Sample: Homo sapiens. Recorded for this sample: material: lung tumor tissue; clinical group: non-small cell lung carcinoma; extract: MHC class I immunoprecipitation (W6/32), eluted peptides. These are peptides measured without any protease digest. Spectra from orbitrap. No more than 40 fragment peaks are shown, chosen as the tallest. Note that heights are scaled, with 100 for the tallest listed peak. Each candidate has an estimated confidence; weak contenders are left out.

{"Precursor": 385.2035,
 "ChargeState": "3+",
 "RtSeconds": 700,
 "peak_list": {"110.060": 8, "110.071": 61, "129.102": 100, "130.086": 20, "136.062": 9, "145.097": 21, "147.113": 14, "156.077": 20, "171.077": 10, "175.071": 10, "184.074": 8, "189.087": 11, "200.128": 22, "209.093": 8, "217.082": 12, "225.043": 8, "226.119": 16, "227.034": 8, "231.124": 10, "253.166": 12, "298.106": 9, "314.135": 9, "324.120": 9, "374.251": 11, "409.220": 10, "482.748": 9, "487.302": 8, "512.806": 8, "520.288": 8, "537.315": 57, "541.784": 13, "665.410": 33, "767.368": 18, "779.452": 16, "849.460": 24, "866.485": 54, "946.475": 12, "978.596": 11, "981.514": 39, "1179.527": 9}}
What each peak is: {"129.10": "y1-H2O", "130.09": "y1-NH3", "145.10": "a2", "147.11": "y1", "189.09": "TD-CO internal", "217.08": "TD internal", "374.25": "y3", "482.75": "y8-NH3^2", "520.29": "y4-NH3", "537.32": "y4", "541.78": "y9^2", "665.41": "y5", "779.45": "y6", "849.46": "y7-NH3", "866.49": "y7", "981.51": "y8"}
Candidates:
1) ATDSNKYRAK: confident, 99%
Modifications: none | Elemental formula: C48H80N16O17 | Precursor error: -0.1 ppm | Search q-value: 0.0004 | Protein: Interferon-related developmental regulator 2 (IFRD2, Q12894)